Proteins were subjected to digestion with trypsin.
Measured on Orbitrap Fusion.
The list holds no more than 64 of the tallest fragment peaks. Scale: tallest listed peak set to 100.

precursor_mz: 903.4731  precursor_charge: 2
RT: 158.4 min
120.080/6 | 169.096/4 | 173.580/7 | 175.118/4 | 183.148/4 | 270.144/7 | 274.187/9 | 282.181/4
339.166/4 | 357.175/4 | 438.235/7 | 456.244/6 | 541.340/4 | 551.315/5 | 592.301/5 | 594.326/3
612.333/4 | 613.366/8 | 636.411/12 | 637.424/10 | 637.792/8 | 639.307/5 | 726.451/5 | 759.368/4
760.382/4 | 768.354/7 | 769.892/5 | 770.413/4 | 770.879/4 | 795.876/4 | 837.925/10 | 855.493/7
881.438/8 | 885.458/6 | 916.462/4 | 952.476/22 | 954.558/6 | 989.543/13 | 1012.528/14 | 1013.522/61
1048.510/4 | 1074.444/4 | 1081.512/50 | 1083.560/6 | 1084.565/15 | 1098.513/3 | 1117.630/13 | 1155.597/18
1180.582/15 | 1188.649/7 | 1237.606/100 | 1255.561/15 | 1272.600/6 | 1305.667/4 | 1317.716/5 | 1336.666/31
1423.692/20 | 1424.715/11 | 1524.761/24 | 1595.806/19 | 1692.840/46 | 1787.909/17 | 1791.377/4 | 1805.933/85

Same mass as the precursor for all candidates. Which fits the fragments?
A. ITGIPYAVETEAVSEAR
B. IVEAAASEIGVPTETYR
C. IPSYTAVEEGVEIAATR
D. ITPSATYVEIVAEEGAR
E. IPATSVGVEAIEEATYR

E.

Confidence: 90%
Assignments:
m/z 175.118: y1
m/z 639.307: y5
m/z 768.354: y6
m/z 881.438: y7
m/z 952.476: y8
m/z 1081.512: y9
m/z 1180.582: y10
m/z 1237.606: y11
m/z 1336.666: y12
m/z 1423.692: y13
m/z 1524.761: y14
m/z 1595.806: y15
m/z 1692.840: y16
m/z 282.181: b3
m/z 837.925: y16-H2O(2+)
m/z 551.315: b6-H2O
m/z 183.148: a2
m/z 1805.933: precursor
m/z 169.096: int PA
m/z 270.144: int PAT
m/z 357.175: int PATS
m/z 456.244: int PATSV